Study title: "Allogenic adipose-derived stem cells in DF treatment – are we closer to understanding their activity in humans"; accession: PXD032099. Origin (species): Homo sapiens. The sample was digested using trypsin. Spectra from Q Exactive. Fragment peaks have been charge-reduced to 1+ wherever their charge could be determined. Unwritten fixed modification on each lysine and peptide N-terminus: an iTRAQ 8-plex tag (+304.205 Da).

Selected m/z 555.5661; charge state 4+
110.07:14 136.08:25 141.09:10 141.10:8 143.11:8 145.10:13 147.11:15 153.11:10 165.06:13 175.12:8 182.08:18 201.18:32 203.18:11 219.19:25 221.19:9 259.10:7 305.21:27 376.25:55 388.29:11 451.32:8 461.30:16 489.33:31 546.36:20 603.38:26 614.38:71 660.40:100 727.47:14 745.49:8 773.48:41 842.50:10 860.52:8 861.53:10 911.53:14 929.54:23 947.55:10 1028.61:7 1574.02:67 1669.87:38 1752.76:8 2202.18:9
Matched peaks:
- 182.08: y1 +Y
- 614.38: y2 +K
- 727.47: y3 +I
- 376.25: b1 +A
- 489.33: b2 +I
- 546.36: b3 +G
- 603.38: b4 +G
- 660.40: b5 +G
- 773.48: b6 +L
- 860.52: b7 +S
- 947.55: b8 +S
- 842.50: b7-H2O
- 929.54: b8-H2O
- 1028.61: b9-H2O
- 745.49: a6
- 259.10: internal GGGS
- 136.08: imm(Y)
- 305.21: whole tag
Proposed peptide: AIGGGLSSVGGGSSTIKY
Probability: 0.99
Elemental formula: C83[13C]14H163N25[15N]2O31; Calculated monoisotopic mass: 2218.2419 Da; Mass error: -3.0 ppm; Share of listed intensity explained: 58%; Backbone bonds with an ion: 11 of 17; Measured neutral mass: 2218.235 Da; Specificity: one end was not made by the enzyme